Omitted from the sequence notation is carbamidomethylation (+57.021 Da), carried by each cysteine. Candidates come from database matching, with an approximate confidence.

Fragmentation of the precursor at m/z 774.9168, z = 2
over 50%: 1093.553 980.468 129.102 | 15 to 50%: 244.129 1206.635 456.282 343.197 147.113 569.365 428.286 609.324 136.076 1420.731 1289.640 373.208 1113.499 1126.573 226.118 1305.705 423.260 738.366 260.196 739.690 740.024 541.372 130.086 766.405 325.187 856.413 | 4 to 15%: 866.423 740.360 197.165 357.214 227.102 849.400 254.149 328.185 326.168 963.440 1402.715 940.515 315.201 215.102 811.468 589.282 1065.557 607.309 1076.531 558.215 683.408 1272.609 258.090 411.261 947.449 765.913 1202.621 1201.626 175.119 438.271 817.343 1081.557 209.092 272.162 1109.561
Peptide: KDVIINQEGEYIK
Conf.: 0.99
Not ruled out: none
Modified residues: none; Theoretical neutral mass: 1547.8195 Da; Intensity explained: 80%; Protein: Echinoderm microtubule-associated protein-like 4 (EML4, Q9HC35); Protein positions: 216-228; Protein's organism: Homo sapiens; Measured neutral mass: 1547.819 Da; Residues whose order the peaks leave open: G9-E10
Explained peaks: y1 = 147.113, y2 = 260.196, y3 = 423.260, y5 = 609.324, y6 = 738.366, y7 = 866.423, y8 = 980.468, y9 = 1093.553, y10 = 1206.635, y11 = 1305.705, y12 = 1420.731, b2 = 244.129, b3 = 343.197, b4 = 456.282, b5 = 569.365, b6 = 683.408, b7 = 811.468, b8 = 940.515, b10 = 1126.573, b11 = 1289.640, b12 = 1402.715, y1-H2O = 129.102, y1-NH3 = 130.086, y7-NH3 = 849.400, y8-NH3 = 963.440, y9-NH3 = 1076.531, b2-H2O = 226.118, b2-NH3 = 227.102, b3-H2O = 325.187, b3-NH3 = 326.168, b4-H2O = 438.271, b11-NH3 = 1272.609, a3 = 315.201, a4 = 428.286, a5 = 541.372, p-H2O^2 = 765.913, p-NH3^2 = 766.405, int(DV) = 215.102, int(DVI) = 328.185, Y immonium = 136.076

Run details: Organism of origin: Homo sapiens. Sample details: run type: fraction series; strain: Hep3B; material: cells; health: hepatocellular carcinoma; method: Q Exactive, data-dependent LC-MS/MS; fraction: fraction 21. The fragmentation method was HCD.